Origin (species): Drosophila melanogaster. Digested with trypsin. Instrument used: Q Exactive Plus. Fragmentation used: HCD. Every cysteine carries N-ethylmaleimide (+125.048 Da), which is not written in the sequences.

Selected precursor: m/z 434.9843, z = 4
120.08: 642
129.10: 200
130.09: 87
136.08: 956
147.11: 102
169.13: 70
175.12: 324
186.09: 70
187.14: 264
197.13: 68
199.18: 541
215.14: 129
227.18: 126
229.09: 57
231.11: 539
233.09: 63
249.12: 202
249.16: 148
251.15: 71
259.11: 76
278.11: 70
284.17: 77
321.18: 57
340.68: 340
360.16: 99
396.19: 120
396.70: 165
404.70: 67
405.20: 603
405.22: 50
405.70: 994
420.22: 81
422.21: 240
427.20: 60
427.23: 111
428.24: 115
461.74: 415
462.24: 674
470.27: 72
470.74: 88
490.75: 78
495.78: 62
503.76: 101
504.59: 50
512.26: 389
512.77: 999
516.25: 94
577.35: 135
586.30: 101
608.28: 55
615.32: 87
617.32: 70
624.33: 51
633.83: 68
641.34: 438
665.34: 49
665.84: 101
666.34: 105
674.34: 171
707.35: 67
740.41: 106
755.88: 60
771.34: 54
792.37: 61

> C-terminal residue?
Lysine (K)

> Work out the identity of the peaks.
y(1) +K (147.11), y(2) +H (284.17), y(5) +PLM[+15.9949] (641.34), y(5)(2+) (321.18), y(6) +V (740.41), y(8)(2+) +LH (495.78), y(10)(2+) +NE (617.32), y(11)(2+) +N (674.34), y(12)(2+) +Y (755.88), b(2) +LL (227.18), y(1)-H2O (129.10), y(1)-NH3 (130.09), y(5)-CH4SO (577.35), y(11)-H2O(2+) (665.34), y(11)-NH3(2+) (665.84), a(2) (199.18), imm(Y) (136.08), y(11)-NH3(2+)+i (666.34)

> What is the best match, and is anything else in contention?
1) LLYNNELHVPLM[+15.9949]HK (99%)

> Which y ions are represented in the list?
y1, y2, y5, y6, y8, y10, y11 and y12.

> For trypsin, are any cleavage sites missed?
No missed sites.